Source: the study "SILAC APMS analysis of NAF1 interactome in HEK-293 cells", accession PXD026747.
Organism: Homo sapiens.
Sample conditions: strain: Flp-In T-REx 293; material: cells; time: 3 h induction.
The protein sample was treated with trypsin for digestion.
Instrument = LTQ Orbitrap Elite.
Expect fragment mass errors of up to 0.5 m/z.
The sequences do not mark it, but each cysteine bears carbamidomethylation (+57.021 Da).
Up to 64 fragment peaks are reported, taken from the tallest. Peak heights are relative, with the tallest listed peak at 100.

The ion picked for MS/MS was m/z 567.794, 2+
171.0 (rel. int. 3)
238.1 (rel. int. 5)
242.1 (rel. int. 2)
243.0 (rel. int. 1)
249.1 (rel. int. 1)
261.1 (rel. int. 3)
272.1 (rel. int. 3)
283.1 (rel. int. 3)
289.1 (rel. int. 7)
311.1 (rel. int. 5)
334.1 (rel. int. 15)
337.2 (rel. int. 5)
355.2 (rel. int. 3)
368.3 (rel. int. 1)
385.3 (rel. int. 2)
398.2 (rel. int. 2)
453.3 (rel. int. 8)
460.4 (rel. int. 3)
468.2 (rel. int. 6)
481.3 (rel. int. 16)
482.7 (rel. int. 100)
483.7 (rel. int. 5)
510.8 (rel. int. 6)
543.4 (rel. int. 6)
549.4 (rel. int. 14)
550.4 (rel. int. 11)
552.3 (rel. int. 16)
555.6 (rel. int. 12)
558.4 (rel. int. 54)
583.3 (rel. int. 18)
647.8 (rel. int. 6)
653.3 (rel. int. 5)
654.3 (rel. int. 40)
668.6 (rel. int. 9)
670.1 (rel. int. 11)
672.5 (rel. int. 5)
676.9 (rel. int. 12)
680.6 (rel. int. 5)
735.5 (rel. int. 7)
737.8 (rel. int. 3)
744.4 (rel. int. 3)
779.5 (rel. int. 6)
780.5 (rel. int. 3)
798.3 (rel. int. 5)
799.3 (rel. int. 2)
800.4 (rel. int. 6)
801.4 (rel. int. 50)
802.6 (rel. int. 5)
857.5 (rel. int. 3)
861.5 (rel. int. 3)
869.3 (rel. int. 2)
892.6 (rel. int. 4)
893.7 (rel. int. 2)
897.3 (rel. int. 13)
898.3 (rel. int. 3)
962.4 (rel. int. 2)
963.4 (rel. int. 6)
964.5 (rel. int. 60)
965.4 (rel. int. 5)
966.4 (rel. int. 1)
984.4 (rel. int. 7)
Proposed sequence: GIYFADMVSK(+4)
Estimated probability: 0.99
Chemical formula: C52H75[2H]4N11O15S | Theoretical neutral mass: 1133.5729 Da | Explained intensity: 69% | Backbone bonds with an ion: 8 of 9 | Organism: Homo sapiens | Neutral mass: 1133.573 Da | Residues whose order the peaks leave open: G1-I2
Interpreted peaks:
m/z 482.7: y8^2
m/z 964.5: y8
m/z 558.4: parent-H2O^2
m/z 801.4: y7
m/z 654.3: y6
m/z 583.3: y5
m/z 552.3: b5
m/z 481.3: b4
m/z 334.1: b3
m/z 897.3: b8
m/z 453.3: a4
m/z 984.4: b9
m/z 468.2: y4
m/z 238.1: y2
m/z 337.2: y3
m/z 798.3: b7
m/z 965.4: y8 iso1
m/z 171.0: b2
m/z 898.3: b8 iso1
m/z 799.3: b7 iso1